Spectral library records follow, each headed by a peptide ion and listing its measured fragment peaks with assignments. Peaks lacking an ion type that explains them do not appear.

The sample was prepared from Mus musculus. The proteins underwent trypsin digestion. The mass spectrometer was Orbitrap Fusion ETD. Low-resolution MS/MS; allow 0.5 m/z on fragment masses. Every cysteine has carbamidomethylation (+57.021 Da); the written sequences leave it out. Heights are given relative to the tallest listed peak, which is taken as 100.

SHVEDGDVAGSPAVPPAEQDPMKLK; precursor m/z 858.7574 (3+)
612.05 11 b13++
616.30 17 y5
627.52 100 y11++
740.31 11 b7
760.72 13 y14++
832.94 19 y16++
839.43 11 b8
1004.21 10 y20++
1054.39 21 b11
1055.33 10 b11 iso1
1061.68 11 y21++
1126.08 27 y22++
1175.85 35 y23++
1222.49 9 b13
1253.60 73 y11
1254.61 45 y11 iso1
1321.58 48 b14
1322.59 31 b14 iso1
P(correct): 99%